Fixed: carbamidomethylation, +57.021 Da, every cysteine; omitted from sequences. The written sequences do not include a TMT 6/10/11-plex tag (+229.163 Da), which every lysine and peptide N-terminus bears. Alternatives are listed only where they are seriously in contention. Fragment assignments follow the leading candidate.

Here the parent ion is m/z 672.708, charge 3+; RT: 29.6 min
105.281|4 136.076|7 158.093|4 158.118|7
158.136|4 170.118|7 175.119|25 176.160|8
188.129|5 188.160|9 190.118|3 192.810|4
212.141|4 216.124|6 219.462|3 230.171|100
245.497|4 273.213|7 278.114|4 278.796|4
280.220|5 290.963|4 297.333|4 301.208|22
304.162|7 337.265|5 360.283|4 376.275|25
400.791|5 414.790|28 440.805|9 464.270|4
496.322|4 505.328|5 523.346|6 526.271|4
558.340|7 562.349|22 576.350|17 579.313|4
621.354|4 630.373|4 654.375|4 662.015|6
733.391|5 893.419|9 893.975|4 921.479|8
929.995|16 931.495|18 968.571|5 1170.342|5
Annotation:
m/z 376.275: y1
m/z 523.346: y2
m/z 440.805: y3^2
m/z 505.328: y4^2
m/z 562.349: y5^2
m/z 301.208: b1
m/z 464.270: b2
m/z 893.419: b6
m/z 496.322: y4-H2O^2
m/z 273.213: a1
m/z 136.076: imm. Y
m/z 230.171: whole tag
Best match: AYNAEDNEKFK
Assignment confidence: very strong, 99%
Mods: only the fixed ones; Monoisotopic mass: 2015.0932 Da; Matched intensity: 44%; Cleavages seen: 7 of 10; From protein: CXXC motif containing zinc binding protein (Czib, Q8BHG2); Position in protein: 85-95; Taxon: Mus musculus; Measured neutral mass: 2015.102 Da

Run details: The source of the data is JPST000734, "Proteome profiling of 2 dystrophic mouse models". Sample source (organism): Mus musculus. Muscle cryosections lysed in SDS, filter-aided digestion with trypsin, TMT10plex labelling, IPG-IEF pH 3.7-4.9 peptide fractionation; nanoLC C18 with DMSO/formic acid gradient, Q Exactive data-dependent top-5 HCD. Sample conditions: strain: C57BL/6 background; material: tibialis anterior muscle; health: mixed: healthy and Duchenne muscular dystrophy models; time: 80 weeks of age; multiplexed genotypes: wild type, mdx, mdx52 (3 mice each); fraction: IEF fraction 69. Digestion of the proteins employed trypsin. The mass spectrometer used was Q Exactive, with HCD as the fragmentation method.